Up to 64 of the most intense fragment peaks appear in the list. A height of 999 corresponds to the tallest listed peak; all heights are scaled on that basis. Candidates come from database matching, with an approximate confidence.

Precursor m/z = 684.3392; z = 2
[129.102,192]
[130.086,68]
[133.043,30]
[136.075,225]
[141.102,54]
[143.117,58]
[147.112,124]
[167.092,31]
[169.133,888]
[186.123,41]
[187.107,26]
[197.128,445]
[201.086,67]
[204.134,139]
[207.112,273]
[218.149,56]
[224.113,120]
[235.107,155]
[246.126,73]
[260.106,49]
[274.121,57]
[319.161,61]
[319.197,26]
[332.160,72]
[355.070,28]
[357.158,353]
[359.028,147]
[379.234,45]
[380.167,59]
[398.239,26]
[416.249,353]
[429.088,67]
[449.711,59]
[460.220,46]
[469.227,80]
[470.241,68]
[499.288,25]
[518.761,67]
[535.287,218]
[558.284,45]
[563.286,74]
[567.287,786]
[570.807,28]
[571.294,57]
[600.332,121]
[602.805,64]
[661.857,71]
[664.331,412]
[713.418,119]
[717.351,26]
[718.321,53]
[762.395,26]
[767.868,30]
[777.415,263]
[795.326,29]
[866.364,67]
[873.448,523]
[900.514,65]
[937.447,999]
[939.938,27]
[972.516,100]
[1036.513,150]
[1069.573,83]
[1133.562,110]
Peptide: YAPVC(cam)ITM(ox)PTAK (prob. 99%)
Modifications: carbamidomethylation on C5 and oxidation on M8
Elemental formula: C60H98N14O18S2
Calculated mass: 1366.6625 Da
Error: +1.0 ppm
Intensity explained: 85%
Observed mass: 1366.664 Da
Order not shown by the fragments: none
Matched peaks:
[129.102,192] (y(1)-H2O)
[130.086,68] (y(1)-NH3)
[133.043,30] (immonium C(cam))
[136.075,225] (immonium Y)
[141.102,54] (?)
[143.117,58] (?)
[147.112,124] (y(1))
[167.092,31] (?)
[169.133,888] (PV-CO internal)
[186.123,41] (?)
[187.107,26] (?)
[197.128,445] (PV internal)
[201.086,67] (?)
[204.134,139] (?)
[207.112,273] (a(2))
[218.149,56] (y(2))
[224.113,120] (?)
[235.107,155] (b(2))
[246.126,73] (C(cam)I-CO internal)
[260.106,49] (VC(cam) internal)
[274.121,57] (C(cam)I internal)
[319.161,61] (?)
[319.197,26] (y(3))
[332.160,72] (b(3))
[355.070,28] (?)
[357.158,353] (PVC(cam) internal)
[359.028,147] (?)
[379.234,45] (?)
[380.167,59] (?)
[398.239,26] (y(4)-H2O)
[416.249,353] (y(4))
[429.088,67] (?)
[449.711,59] (?)
[460.220,46] (y(8)-H2O++)
[469.227,80] (y(8)++)
[470.241,68] (PVC(cam)I internal)
[499.288,25] (y(5)-CH4SO)
[518.761,67] (y(9)++)
[535.287,218] (y(10)-CH4SO++)
[558.284,45] (y(10)-H2O++)
[563.286,74] (y(5))
[567.287,786] (y(10)++)
[570.807,28] (y(11)-CH4SO++)
[571.294,57] (?)
[600.332,121] (y(6)-CH4SO)
[602.805,64] (y(11)++)
[661.857,71] (?)
[664.331,412] (y(6))
[713.418,119] (y(7)-CH4SO)
[717.351,26] (?)
[718.321,53] (PVC(cam)ITM(ox) internal)
[762.395,26] (?)
[767.868,30] (?)
[777.415,263] (y(7))
[795.326,29] (?)
[866.364,67] (?)
[873.448,523] (y(8)-CH4SO)
[900.514,65] (?)
[937.447,999] (y(8))
[939.938,27] (?)
[972.516,100] (y(9)-CH4SO)
[1036.513,150] (y(9))
[1069.573,83] (y(10)-CH4SO)
[1133.562,110] (y(10))

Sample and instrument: The sample was taken from Triticum aestivum. Wheat mutant RYNO3936 and its wild-type parent Tugela DN were subjected to water deficit stress and re-watering. Leaf proteomes were compared over time (day 0, 7, 14, 21) by iTRAQ LC-MS. Sample conditions: material: leaf. The proteins underwent trypsin digestion. Acquisition was done on Orbitrap Fusion.